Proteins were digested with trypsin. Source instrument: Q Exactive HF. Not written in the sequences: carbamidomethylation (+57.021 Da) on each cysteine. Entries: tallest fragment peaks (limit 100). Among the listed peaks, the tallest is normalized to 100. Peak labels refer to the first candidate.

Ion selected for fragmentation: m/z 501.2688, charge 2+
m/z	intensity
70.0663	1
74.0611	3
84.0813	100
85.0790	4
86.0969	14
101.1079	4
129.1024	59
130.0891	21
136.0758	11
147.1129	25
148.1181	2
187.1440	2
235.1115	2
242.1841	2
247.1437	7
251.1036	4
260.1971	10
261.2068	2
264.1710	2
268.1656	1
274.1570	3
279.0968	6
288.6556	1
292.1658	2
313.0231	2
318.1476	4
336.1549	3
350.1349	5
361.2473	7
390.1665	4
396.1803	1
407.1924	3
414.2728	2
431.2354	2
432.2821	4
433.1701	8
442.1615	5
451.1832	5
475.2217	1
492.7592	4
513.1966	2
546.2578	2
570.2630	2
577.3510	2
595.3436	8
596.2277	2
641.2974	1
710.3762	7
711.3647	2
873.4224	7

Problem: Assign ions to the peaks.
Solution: immonium K-NH3 (84.0813), y1-H2O (129.1024), y1 (147.1129), immonium L/I (86.0969), immonium Y (136.0758), y2 (260.1971), y5 (595.3436), y6 (710.3762), y7 (873.4224), y3 (361.2473), internal DYAT (451.1832), internal YDY (442.1615), internal DYA (350.1349), a1 (101.1079), y4 (432.2821), b3-NH3 (390.1665), internal YAT-H2O (318.1476), p-NH3^2+ (492.7592), b3 (407.1924), b2-H2O (274.1570), internal YAT (336.1549), immonium T (74.0611), internal YDYA (513.1966), y2-H2O (242.1841), b2 (292.1658), a2 (264.1710), b4 (570.2630), y4-H2O (414.2728), y1 M+1 (148.1181), b5 (641.2974)

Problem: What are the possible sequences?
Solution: KYDYATLK - 99%

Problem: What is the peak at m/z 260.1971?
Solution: That's y2 at m/z 260.1971, in other words the last 2 residues (LK), charge 1+.